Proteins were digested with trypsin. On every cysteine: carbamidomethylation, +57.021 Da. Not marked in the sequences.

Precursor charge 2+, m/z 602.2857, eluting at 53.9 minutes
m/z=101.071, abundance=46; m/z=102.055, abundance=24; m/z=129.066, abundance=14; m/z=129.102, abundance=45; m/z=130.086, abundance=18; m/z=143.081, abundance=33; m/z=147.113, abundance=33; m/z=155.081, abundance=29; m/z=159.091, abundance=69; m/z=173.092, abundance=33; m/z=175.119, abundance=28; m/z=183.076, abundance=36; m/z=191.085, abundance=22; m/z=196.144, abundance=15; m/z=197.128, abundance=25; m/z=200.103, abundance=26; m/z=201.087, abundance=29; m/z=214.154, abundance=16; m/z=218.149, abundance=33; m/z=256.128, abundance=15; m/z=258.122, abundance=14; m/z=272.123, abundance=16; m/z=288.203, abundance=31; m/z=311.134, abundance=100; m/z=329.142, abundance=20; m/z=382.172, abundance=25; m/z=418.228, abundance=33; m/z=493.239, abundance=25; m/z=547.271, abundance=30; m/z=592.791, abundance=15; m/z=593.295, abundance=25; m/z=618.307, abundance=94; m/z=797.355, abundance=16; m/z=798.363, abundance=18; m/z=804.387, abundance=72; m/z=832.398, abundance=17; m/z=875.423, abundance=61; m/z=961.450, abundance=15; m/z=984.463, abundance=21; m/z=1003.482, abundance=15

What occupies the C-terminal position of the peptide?
Lysine, K.

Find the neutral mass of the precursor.
1202.557 Da, calculated as (m/z − 1.00728) × 2.

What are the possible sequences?
  EAQAWAEAEAK | secure

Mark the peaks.
Imm-Q (101.071), a1 (102.055), y1-H2O (129.102), y1-NH3 (130.086), y1 (147.113), Imm-W (159.091), a2 (173.092), b2-H2O (183.076), internal AQ (200.103), b2 (201.087), y2 (218.149), internal AW (258.122), internal AEA (272.123), b3-H2O (311.134), b3 (329.142), b4-H2O (382.172), y4 (418.228), y9-H2O^2 (493.239), y5 (547.271), y6 (618.307), y7 (804.387), y8 (875.423), y9 (1003.482)